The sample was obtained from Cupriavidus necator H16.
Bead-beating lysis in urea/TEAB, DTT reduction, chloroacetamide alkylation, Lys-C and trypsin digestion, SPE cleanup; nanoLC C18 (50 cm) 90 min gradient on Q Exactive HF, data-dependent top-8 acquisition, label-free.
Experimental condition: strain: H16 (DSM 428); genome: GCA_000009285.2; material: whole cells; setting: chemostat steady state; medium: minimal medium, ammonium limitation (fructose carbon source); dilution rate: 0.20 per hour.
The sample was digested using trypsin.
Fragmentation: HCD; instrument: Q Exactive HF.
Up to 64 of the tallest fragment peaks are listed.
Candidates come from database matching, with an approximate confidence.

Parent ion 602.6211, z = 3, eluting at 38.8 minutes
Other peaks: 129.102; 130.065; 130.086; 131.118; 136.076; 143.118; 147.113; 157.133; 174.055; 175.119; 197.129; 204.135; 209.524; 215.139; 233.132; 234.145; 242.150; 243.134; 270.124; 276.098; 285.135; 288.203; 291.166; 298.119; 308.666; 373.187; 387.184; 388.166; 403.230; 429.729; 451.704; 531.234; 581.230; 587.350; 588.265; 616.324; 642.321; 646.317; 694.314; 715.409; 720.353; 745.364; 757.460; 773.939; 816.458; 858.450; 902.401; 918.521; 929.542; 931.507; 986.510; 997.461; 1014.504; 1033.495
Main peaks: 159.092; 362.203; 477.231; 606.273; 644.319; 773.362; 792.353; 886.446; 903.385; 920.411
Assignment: MGRDALEIQWEDAGSK
ID confidence: firm, 99%
Modified residues: none
Explained intensity: 73%
Backbone bonds with an ion: 11 of 15
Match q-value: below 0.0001
Taxon: Cupriavidus necator
Interpreted peaks: 773.362: b7, 792.353: y7, 606.273: y6, 903.385: y8-NH3, 886.446: b8, 644.319: b6, 362.203: y4, 159.092: immonium W, 477.231: y5, 920.411: y8, 1014.504: b9, 451.704: y8-H2O²⁺, 242.150: internal IQ, 129.102: y1-H2O, 387.184: b7²⁺, 291.166: y3, 745.364: a7, 147.113: y1, 858.450: a8, 902.401: y8-H2O, 531.234: b5, 388.166: y7-NH3²⁺, 588.265: y6-H2O, 1033.495: y9, 215.139: internal LE-CO, 234.145: y2, 130.086: y1-NH3, 616.324: a6, 243.134: internal LE, 986.510: a9